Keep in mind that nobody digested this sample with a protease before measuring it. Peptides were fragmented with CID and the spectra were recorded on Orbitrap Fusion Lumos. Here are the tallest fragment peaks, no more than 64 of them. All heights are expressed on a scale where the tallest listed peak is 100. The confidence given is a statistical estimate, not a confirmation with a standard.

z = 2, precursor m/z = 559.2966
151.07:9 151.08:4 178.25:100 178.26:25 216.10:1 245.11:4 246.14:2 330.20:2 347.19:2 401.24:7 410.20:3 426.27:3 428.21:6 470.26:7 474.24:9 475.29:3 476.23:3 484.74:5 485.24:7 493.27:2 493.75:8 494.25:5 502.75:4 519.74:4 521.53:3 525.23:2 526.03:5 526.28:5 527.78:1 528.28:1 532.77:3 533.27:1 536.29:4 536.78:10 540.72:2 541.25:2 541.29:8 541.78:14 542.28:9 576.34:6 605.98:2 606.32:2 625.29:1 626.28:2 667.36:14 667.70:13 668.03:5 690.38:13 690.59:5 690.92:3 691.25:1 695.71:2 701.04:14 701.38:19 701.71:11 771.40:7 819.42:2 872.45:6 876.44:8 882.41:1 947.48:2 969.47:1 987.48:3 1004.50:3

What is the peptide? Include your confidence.
LGAGENTKTNL
Assignment confidence: confident

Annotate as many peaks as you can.
246.14 (y2) | 347.19 (y3) | 410.20 (b5-H2O) | 428.21 (b5) | 474.24 (y9^2+) | 475.29 (y4) | 484.74 (b10-H2O^2+) | 485.24 (b10-NH3^2+) | 493.75 (b10^2+) | 494.25 (y10-NH3^2+) | 502.75 (y10^2+) | 525.23 (b6-NH3) | 576.34 (y5) | 625.29 (b7-H2O) | 626.28 (b7-NH3) | 690.38 (y6) | 771.40 (b8) | 819.42 (y7) | 872.45 (b9) | 876.44 (y8) | 947.48 (y9) | 969.47 (b10-NH3) | 987.48 (y10-NH3) | 1004.50 (y10)

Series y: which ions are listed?
y2, y3, y4, y5, y6, y7, y8, y9 and y10.

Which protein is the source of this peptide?
Plasma protease C1 inhibitor (SERPING1, P05155), residues 183 to 193.

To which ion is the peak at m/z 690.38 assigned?
m/z 690.38 is y6: the last 6 residues (NTKTNL), charge 1+.